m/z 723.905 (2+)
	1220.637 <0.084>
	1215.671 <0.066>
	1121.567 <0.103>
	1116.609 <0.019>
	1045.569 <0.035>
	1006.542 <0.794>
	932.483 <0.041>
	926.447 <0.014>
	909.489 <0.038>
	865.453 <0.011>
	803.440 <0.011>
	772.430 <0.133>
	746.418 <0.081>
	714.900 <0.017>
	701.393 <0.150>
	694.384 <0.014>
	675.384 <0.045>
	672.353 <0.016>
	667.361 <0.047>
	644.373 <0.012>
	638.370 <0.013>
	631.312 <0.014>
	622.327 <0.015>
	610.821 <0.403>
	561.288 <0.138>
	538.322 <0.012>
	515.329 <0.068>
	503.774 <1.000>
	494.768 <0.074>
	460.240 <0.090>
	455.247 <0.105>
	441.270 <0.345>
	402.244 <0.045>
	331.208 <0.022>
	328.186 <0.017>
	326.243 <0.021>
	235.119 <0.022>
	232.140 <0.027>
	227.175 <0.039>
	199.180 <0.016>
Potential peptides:
* IIVDPHAGEIAVGR: 99%
Theoretical neutral mass: 1445.7991 Da; Share of listed intensity explained: 96%; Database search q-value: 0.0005
Labelled peaks:
503.774,y10²⁺
1006.542,y10
610.821,y12²⁺
441.270,b4
701.393,y7
561.288,y11²⁺
772.430,y8
455.247,y9²⁺
1121.567,y11
1220.637,y12
746.418,b7
494.768,y10-H2O²⁺
515.329,y5
1215.671,b12
667.361,y13²⁺
675.384,b6
402.244,y4
932.483,b9
227.175,b2
909.489,y9
1045.569,b10
232.140,y2
331.208,y3
235.119,int(PH)
326.243,b3
1116.609,b11
714.900,parent-H2O²⁺
328.186,int(IVD)
199.180,a2
538.322,b5
644.373,y6
803.440,b8

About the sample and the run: Chemoautotrophic acid mine drainage biofilms grown in laboratory bioreactors with (15NH4)2SO4 as nitrogen source; whole-cell protein extract digested and analysed by LC-MS/MS on an LTQ Orbitrap Velos with Orbitrap MS2. Sample details: organism: acid mine drainage microbial community; material: biofilm; time: time point 0; setting: laboratory bioreactor, 40 °C, aerobic. Digestion enzyme: trypsin. For these measurements the instrument was LTQ Orbitrap Velos and fragmentation was done by CID.